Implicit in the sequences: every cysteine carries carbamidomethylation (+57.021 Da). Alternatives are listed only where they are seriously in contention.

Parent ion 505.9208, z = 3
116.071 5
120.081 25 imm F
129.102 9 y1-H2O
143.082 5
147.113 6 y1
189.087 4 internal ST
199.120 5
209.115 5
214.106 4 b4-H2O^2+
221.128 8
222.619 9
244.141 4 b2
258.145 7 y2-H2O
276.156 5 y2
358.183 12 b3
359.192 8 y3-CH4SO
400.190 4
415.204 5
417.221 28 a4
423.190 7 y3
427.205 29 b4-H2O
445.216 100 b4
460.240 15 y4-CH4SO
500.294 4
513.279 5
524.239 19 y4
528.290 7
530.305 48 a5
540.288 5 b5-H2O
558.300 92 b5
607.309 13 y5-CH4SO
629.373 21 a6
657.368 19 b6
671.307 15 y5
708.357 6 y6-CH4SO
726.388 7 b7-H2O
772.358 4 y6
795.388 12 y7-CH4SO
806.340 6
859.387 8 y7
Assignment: RSNSLVSTFTM[Oxidation]EK
How sure: high, 99%
Lower-ranked matches: nothing close
Formula: C63H106N18O23S
Monoisotopic mass: 1514.7399 Da
Precursor neutral mass: 1514.741 Da

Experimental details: In terms of species, the sample is from Homo sapiens. MS/MS fragmentation: HCD.